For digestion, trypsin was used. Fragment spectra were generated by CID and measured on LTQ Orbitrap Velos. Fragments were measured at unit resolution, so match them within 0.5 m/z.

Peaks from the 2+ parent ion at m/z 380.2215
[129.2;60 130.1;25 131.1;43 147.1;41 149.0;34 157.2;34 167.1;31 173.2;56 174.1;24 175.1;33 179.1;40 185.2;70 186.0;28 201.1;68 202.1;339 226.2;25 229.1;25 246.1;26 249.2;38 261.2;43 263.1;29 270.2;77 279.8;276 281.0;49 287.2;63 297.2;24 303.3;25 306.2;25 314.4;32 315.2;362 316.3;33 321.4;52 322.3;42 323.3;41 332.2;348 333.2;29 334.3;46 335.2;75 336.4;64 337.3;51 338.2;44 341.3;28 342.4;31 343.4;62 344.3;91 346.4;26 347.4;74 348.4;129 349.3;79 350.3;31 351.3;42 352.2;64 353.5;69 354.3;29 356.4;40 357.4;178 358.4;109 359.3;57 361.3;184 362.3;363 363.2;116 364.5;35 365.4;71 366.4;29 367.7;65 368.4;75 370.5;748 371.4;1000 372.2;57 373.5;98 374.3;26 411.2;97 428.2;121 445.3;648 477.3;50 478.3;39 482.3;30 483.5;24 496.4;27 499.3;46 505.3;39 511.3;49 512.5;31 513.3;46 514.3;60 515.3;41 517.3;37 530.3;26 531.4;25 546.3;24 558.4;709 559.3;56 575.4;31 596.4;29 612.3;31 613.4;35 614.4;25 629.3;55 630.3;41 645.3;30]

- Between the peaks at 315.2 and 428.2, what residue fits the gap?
  Here the gap is 113.0, a match for leucine or isoleucine (L/I) with its residue mass of 113.1.

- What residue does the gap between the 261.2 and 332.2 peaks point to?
  The step is 71.0; alanine (A) has residue mass 71.0 and matches it.

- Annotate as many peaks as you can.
  147.1 (y1), 261.2 (y2), 332.2 (y3), 445.3 (y4), 558.4 (y5), 279.8 (y5^2), 202.1 (b2), 315.2 (b3), 428.2 (b4), 499.3 (b5), 613.4 (b6), 297.2 (b3-18), 411.2 (b4-17), 482.3 (b5-17), 287.2 (a3), 371.4 (precursor-18^2), 559.3 (y5 13C)

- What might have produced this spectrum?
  {"SNIIANK": "secure"}

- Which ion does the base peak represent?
  That's precursor-18^2 at m/z 371.4, in other words the whole peptide after loss of water.

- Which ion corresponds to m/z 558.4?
  It is y5 at m/z 558.4: the last 5 residues (IIANK), charge 1+.